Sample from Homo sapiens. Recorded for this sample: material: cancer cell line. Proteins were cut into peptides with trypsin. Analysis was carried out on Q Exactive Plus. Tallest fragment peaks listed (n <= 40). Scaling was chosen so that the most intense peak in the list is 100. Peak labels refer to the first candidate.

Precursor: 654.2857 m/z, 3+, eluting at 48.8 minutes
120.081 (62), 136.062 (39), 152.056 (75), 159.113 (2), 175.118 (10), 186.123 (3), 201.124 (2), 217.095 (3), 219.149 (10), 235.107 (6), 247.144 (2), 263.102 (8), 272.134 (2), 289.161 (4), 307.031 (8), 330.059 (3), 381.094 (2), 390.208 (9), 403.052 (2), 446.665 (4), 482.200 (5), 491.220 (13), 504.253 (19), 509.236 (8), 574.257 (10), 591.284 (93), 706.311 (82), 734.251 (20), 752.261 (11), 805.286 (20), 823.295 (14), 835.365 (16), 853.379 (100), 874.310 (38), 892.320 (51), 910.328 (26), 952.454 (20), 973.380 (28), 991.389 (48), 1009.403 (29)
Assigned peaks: 175.118: y1 +R, 289.161: y2 +N, 390.208: y3 +T, 504.253: y4 +N, 591.284: y5 +S, 706.311: y6 +D, 853.379: y7 +F, 952.454: y8 +V, 509.236: b4, 752.261: b5 +Y[Phospho], 823.295: b6 +A, 910.328: b7 +S, 1009.403: b8 +V, 272.134: y2-17, 574.257: y5-17, 835.365: y7-18, 491.220: b4-18, 734.251: b5-18, 805.286: b6-18, 892.320: b7-18, 446.665: b7-18^2, 991.389: b8-18, 219.149: VF-28 internal, 235.107: FD-28 internal, 247.144: VF internal, 263.102: FD internal, 381.094: HY[Phospho] internal, 120.081: Imm-F
Candidate: EELHY[Phospho]ASVVFDSNTNR (99%)
Modifications: phosphorylation on Y5; Calculated mass: 1959.8364 Da; Mass error: -0.6 ppm; Intensity explained: 77%; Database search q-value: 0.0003; Protein match: CMRF35-like molecule 8 (CD300A, Q9UGN4); Residues: 263-278; Measured neutral mass: 1959.835 Da